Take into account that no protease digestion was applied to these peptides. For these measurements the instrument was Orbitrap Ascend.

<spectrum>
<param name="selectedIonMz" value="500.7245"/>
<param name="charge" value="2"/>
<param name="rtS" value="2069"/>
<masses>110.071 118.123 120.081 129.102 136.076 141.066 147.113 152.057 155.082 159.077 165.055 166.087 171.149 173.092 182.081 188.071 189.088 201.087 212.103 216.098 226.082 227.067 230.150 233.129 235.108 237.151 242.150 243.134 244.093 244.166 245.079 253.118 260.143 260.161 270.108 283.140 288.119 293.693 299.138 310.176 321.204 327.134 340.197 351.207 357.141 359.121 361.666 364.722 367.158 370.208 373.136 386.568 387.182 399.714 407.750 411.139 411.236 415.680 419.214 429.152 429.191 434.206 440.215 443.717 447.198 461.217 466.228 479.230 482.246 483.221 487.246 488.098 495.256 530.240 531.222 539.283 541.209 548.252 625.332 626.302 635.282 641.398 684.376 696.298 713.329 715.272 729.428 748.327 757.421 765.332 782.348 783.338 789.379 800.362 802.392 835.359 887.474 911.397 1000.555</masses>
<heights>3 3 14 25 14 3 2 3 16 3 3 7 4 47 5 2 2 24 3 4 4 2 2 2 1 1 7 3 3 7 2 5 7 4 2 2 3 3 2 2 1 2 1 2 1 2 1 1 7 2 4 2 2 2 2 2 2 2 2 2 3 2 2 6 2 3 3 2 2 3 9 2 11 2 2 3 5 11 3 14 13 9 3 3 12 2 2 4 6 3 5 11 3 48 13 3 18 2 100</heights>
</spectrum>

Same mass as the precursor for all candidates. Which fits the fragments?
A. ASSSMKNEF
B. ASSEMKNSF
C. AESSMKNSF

Answer: C
b and y ions matched: 3 for A, 8 for B and 11 for C.

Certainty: near certain
Interpreted peaks:
ion	m/z
y1	166.087
y2	253.118
y3	367.158
y4	495.256
y5	626.302
y6	713.329
y7	800.362
b2	201.087
b3	288.119
b7	748.327
b8	835.359
y2-H2O	235.108
y6-NH3	696.298
y7-H2O	782.348
y7-NH3	783.338
y8-H2O	911.397
b3-H2O	270.108
b4-H2O	357.141
a2	173.092
internal-SSMK	434.206
internal-SMKN	461.217
immonium F	120.081